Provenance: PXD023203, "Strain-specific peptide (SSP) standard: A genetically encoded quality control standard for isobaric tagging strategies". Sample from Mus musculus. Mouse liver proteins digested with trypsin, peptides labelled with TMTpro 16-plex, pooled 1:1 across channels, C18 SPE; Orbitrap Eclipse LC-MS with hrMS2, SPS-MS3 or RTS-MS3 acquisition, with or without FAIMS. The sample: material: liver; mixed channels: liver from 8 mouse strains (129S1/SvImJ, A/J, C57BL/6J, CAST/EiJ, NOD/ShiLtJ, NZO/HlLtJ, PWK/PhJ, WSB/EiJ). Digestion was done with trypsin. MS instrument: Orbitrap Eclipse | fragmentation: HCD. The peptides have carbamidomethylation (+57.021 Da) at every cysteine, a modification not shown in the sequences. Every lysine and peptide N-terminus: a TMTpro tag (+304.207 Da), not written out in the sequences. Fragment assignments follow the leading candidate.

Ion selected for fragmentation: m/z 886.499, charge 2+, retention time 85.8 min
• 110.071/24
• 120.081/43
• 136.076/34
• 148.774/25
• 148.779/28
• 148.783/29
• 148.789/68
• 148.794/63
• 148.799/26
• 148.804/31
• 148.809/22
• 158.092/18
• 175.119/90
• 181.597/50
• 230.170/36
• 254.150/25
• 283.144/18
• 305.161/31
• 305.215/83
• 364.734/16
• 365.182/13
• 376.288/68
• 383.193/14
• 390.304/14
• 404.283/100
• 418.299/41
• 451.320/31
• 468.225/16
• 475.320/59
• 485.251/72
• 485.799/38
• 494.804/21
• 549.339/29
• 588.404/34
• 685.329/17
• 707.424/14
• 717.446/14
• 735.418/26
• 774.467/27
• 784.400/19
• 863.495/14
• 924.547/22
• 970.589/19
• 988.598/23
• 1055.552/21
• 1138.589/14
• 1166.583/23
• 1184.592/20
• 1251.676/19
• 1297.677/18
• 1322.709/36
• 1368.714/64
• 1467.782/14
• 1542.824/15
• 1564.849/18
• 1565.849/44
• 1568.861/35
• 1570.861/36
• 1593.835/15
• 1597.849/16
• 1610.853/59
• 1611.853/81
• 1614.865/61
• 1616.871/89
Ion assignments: {"404.283": "b1", "175.119": "y1", "305.215": "cleaved tag", "485.251": "y3", "376.288": "a1", "1368.714": "y12", "475.320": "b2", "120.081": "Imm-F", "588.404": "b3", "136.076": "Imm-Y", "305.161": "y2-NH3", "774.467": "b5", "988.598": "b7", "1166.583": "y10-H2O", "1055.552": "y9", "1184.592": "y10", "784.400": "y6", "970.589": "b7-H2O", "158.092": "y1-NH3", "1297.677": "y11", "685.329": "y5", "468.225": "y3-NH3", "717.446": "b4"}
Assignment: VALT(fo)GLTVAEYFR
Match confidence: 0.90
Other contenders: -
PTMs: formylation on T4 | Monoisotopic mass: 1770.9841 Da | Matched intensity: 41% | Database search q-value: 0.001 | From protein: ATP synthase F(1) complex catalytic subunit beta, mitochondrial (Atp5f1b, P56480) | Species: Mus musculus | Neutral mass: 1770.983 Da | Residues whose order the peaks leave open: L6-T7, A9-E10, Y11-F12